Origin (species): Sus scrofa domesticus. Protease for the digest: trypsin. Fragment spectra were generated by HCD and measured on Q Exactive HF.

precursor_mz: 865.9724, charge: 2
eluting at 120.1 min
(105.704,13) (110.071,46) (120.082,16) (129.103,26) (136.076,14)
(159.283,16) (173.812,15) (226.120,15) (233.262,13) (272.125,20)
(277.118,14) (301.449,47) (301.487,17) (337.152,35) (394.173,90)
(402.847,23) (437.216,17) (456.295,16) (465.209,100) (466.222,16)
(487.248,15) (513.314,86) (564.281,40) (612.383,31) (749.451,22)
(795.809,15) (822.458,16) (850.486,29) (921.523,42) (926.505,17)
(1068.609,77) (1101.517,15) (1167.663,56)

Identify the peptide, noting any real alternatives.
[Gln->pyro-Glu]-QPQGAVVFATHVPALGR - 99%

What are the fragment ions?
110.071 → imm. H
120.082 → imm. F
226.120 → internal PQ
337.152 → b3
394.173 → b4
437.216 → a5
465.209 → b5
513.314 → y5
564.281 → b6
612.383 → y6
749.451 → y7
850.486 → y8
921.523 → y9
1068.609 → y10
1167.663 → y11

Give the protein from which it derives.
Laminin subunit alpha-5 (A0A480YRQ6), residues 1279 to 1295; number of other genes with the same peptide: 17.

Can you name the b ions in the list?
b3, b4, b5 and b6.

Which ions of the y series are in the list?
y5, y6, y7, y8, y9, y10 and y11.

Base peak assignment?
m/z 465.209 is b5: the first 5 residues (QPQGA), charge 1+.